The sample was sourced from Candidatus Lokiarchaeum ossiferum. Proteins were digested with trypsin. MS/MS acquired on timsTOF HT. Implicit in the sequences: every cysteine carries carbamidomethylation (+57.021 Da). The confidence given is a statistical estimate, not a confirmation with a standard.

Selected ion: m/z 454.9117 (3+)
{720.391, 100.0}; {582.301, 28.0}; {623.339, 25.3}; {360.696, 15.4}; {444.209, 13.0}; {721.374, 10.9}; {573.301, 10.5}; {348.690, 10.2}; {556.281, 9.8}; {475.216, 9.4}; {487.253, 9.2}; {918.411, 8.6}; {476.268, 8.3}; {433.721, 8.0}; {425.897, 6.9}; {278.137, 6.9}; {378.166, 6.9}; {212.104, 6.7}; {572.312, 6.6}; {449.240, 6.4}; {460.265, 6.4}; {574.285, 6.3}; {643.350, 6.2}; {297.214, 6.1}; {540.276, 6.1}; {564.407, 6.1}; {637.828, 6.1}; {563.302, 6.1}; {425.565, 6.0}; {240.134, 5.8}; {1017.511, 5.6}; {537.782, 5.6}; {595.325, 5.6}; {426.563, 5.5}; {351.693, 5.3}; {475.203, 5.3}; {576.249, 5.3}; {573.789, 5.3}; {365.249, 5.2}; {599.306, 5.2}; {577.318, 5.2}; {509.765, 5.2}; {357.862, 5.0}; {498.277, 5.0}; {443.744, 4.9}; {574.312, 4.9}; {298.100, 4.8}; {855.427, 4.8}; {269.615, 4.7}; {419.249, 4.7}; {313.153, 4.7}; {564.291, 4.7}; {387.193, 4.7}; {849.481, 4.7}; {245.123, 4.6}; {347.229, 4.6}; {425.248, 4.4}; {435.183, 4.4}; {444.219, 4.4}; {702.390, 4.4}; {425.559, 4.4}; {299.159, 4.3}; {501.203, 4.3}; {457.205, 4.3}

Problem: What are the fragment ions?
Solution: y3 at 347.23, y6-H2O^2 at 351.69, y6^2 at 360.70, internal FET at 378.17, b4 at 444.21, precursor-NH3^3 at 449.24, y8^2 at 460.27, internal PFET at 475.22, y4 at 476.27, y10-H2O^2 at 573.30, y10-NH3^2 at 573.79, internal PFETV at 574.29, y10^2 at 582.30, y5 at 623.34, y11-NH3^2 at 637.83, y6 at 720.39

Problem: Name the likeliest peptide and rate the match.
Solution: AKEDAKPFETVK
Reliability: 0.99
Not ruled out: none

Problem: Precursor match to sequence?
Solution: Theoretical m/z = 454.9136, thus error = -4.3 ppm.

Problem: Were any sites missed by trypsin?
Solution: Number missed: 1, directly after K2.

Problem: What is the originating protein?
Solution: Elongation factor 2 (NEF87_004973, A0ABY6HYS0), residues 379 to 390.

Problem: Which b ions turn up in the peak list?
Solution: b4.